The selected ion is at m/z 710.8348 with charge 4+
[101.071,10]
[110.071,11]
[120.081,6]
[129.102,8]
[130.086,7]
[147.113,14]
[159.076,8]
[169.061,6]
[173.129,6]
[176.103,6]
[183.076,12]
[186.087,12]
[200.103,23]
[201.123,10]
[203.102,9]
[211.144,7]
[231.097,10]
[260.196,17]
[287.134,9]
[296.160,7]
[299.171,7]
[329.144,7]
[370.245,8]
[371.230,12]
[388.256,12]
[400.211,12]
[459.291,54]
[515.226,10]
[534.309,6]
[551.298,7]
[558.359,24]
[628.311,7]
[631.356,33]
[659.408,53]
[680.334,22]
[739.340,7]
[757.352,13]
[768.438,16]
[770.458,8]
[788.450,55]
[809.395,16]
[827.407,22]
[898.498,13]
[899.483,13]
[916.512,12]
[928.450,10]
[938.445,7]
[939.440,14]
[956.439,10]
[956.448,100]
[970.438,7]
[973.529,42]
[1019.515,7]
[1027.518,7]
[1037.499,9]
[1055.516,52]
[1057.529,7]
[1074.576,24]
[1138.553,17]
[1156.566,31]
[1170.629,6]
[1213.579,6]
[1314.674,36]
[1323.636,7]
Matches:
1. TEEPASDKGSEAEAHMPPPFTPYVPR - uncertain, 60%
Neutral mass: 2839.310 Da
Assignments: 110.071 [imm H], 120.081 [imm F], 203.102 [a2], 231.097 [b2], 534.309 [y4], 631.356 [y5], 1170.629 [y10]

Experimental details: Proteins were digested with trypsin. Source instrument: Orbitrap Fusion Lumos.